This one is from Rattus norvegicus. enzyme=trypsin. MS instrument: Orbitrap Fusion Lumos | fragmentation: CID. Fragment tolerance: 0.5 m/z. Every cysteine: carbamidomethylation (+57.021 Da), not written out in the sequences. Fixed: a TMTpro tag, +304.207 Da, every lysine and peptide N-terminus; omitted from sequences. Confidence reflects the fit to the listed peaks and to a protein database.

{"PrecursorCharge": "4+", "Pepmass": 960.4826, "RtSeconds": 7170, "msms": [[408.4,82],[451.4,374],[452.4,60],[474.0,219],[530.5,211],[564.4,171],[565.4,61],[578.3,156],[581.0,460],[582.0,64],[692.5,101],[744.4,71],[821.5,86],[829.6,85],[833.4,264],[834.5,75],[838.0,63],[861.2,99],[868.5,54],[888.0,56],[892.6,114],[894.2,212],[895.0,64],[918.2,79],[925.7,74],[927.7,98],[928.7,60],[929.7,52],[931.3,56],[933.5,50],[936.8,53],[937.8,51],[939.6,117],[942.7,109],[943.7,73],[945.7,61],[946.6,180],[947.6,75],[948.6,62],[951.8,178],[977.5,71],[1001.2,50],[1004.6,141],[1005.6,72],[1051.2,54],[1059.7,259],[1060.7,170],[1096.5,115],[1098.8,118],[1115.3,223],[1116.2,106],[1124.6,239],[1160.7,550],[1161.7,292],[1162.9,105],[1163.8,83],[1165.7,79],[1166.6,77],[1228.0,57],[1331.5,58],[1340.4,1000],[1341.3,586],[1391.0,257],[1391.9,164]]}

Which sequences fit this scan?
ASDPSALLTPQEEDCAEGDTEVDVIAEQLK (99%)

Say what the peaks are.
451.4 (y1), 564.4 (y2), 692.5 (y3), 821.5 (y4), 892.6 (y5), 861.2 (y13^2), 925.7 (y14^2), 1098.8 (y17^2), 1340.4 (y21^2), 1391.0 (y22^2), 578.3 (b3), 833.4 (b6), 946.6 (b7), 474.0 (b7^2), 1059.7 (b8), 530.5 (b8^2), 1160.7 (b9), 581.0 (b9^2), 744.4 (b5-H2O), 1051.2 (b17-H2O^2), 452.4 (y1 M+1), 565.4 (y2 M+1), 834.5 (b6 M+1), 947.6 (b7 M+1), 1060.7 (b8 M+1), 1161.7 (b9 M+1)

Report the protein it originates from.
Dmx-like 2 (Dmxl2, F1M3W5), residues 2011 to 2040.

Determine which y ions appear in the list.
y1, y2, y3, y4, y5, y13, y14, y17, y21 and y22.

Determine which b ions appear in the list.
b3, b6, b7, b8 and b9.

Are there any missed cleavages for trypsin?
Count: 0.